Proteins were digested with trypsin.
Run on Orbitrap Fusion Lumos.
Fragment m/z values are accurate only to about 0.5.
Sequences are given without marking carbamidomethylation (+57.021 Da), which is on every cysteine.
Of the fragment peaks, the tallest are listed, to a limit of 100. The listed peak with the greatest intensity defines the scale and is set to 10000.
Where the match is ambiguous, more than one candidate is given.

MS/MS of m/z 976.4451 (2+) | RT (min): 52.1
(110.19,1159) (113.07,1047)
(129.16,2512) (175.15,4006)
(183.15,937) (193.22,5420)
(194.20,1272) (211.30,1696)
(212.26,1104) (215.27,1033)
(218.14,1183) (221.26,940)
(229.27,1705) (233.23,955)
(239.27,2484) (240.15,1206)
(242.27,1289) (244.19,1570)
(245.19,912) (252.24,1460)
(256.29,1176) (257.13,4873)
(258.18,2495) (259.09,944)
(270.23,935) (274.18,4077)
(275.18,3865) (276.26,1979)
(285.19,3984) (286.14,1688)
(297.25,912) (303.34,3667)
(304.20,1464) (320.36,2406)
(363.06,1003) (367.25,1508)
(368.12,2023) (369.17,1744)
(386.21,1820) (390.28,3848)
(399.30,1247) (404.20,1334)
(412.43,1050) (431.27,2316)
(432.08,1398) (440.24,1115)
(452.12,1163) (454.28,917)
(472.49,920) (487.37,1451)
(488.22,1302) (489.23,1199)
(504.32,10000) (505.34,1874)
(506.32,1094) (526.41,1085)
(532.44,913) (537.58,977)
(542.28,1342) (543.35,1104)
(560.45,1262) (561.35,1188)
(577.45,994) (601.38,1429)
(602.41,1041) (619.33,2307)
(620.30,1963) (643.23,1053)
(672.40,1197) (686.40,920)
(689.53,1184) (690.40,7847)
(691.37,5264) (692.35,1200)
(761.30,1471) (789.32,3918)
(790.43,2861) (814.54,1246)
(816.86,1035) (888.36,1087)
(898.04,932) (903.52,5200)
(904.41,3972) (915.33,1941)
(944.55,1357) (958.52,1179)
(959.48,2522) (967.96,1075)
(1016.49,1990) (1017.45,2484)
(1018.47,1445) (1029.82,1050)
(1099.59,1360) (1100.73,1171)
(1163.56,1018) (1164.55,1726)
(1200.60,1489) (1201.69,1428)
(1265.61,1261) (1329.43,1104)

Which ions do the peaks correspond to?
y1: 175.15
b2-H2O or y3-H2O: 285.19
y3: 303.34
y4: 390.28
b3: 431.27
y5: 504.32
y5 isotope: 505.34
b4-H2O: 542.28
b4: 560.45
y6-H2O: 601.38
y6: 619.33
y7-H2O: 672.40
y7: 690.40
b6 or y8: 789.32
y9: 903.52
y10: 1016.49
b9 or y11: 1163.56

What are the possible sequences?
[Acetyl]-M[Oxidation]IQEQTM[Oxidation]LNVADNSGAR [secure]

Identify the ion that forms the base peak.
m/z 504.32 = y5; the last 5 residues (NSGAR), charge 1+.

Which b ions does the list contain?
b3 and b4.